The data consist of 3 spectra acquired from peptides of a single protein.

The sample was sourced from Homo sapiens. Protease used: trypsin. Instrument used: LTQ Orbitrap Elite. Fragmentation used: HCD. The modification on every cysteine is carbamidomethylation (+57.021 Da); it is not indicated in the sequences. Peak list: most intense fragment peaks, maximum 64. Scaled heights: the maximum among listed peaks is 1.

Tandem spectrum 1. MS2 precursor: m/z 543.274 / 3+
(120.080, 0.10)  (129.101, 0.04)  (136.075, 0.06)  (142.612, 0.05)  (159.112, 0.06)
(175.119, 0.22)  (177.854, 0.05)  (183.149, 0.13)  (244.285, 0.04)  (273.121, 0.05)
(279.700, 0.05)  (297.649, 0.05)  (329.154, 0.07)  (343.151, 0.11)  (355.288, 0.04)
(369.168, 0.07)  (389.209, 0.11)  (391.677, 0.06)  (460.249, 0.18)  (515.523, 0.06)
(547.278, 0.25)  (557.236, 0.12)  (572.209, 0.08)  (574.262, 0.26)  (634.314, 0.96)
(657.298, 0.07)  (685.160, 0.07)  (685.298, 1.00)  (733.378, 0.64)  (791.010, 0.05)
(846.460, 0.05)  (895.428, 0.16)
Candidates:
- LPEGCQPLVSSAVDR: 98%
What each peak is: 175.119 y1, 183.149 a2, 273.121 y2-NH3, 389.209 y3, 460.249 y4, 547.278 y5, 557.236 b5, 572.209 int PEGCQ, 634.314 y6, 657.298 a6, 685.298 b6, 733.378 y7, 846.460 y8, 895.428 b8

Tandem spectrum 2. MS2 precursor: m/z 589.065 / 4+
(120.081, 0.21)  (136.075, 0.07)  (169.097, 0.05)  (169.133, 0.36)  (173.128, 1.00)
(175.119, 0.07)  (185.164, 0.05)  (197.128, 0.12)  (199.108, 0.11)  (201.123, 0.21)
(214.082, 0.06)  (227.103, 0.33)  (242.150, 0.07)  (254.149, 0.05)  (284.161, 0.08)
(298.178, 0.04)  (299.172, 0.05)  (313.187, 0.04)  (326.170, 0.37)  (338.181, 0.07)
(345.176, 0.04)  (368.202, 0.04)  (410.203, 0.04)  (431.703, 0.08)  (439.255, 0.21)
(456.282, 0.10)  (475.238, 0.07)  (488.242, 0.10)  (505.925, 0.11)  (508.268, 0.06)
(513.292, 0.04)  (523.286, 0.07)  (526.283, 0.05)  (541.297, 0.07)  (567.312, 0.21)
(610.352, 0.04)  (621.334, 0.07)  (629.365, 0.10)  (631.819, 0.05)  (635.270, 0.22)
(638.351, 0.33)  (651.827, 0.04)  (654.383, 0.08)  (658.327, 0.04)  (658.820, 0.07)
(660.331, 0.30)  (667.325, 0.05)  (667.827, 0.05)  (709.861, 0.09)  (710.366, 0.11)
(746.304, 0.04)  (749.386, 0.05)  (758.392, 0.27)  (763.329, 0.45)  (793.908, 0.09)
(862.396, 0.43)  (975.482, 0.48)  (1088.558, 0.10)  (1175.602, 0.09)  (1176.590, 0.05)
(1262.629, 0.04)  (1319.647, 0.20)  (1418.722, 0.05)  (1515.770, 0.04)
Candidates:
- SLPEVLQAPVGSSILVQCHYR: 99%
What each peak is: 136.075 imm Y, 169.097 int AP, 169.133 int PV-CO, 173.128 a2, 175.119 y1, 197.128 int PV, 199.108 int PE-CO, 201.123 b2, 227.103 int PE, 242.150 int LQ, 254.149 int PVG, 298.178 b3, 313.187 int LQA, 326.170 int PEV, 338.181 y2, 345.176 int GSSI, 431.703 y6^2, 439.255 int LPEV, 475.238 y3, 488.242 y7^2, 505.925 y13^3, 508.268 b5-H2O, 526.283 b5, 541.297 int PVGSSI, 567.312 int PEVLQ, 631.819 y10^2, 635.270 y4, 638.351 int PEVLQA, 660.331 y11^2, 709.861 y12^2, 710.366 y12^2 isotope, 746.304 y5-NH3, 749.386 y13-H2O^2, 758.392 y13^2, 763.329 y5, 793.908 y14^2, 862.396 y6, 975.482 y7, 1088.558 y8, 1175.602 y9, 1262.629 y10, 1319.647 y11, 1418.722 y12, 1515.770 y13

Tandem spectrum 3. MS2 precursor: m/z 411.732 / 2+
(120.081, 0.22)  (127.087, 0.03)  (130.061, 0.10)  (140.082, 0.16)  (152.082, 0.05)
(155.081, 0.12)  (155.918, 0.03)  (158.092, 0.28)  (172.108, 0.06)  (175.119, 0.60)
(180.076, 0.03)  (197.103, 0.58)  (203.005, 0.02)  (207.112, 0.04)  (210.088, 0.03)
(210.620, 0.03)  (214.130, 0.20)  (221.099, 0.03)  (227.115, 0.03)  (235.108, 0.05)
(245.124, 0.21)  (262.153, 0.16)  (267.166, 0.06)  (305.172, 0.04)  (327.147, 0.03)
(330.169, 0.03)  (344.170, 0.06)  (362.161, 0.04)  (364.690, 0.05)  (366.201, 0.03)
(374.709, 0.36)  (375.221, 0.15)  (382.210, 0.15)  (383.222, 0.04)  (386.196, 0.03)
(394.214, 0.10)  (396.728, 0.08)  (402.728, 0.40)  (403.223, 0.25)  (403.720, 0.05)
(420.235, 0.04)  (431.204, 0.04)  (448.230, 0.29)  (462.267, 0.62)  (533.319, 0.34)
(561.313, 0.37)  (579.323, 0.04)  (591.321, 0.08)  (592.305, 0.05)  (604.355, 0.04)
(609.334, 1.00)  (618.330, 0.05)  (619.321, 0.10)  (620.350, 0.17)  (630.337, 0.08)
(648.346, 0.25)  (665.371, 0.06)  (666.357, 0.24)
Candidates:
- GRFLSSR: 85%
- GRFSLSR: 10%
These differ by one swap of neighbours.
What each peak is, taking the likeliest candidate: 120.081 imm F, 158.092 y1-NH3, 175.119 y1, 197.103 b2-NH3, 214.130 b2, 245.124 y2-NH3, 262.153 y2, 305.172 y5^2, 344.170 b3-NH3, 374.709 y6-NH3^2, 383.222 y6^2, 402.728 prec-H2O^2, 403.223 prec-NH3^2, 462.267 y4, 533.319 a5, 561.313 b5, 591.321 y5-H2O, 592.305 y5-NH3, 609.334 y5, 620.350 a6, 630.337 b6-H2O, 648.346 b6

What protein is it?
Trem-like transcript 1 protein (TREML1, Q86YW5).

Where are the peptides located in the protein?
SLPEVLQAPVGSSILVQCHYR (21-41), LPEGCQPLVSSAVDR (55-69), GRFLSSR (197-203).

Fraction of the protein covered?
Together they cover 43 out of 311 residues (14%).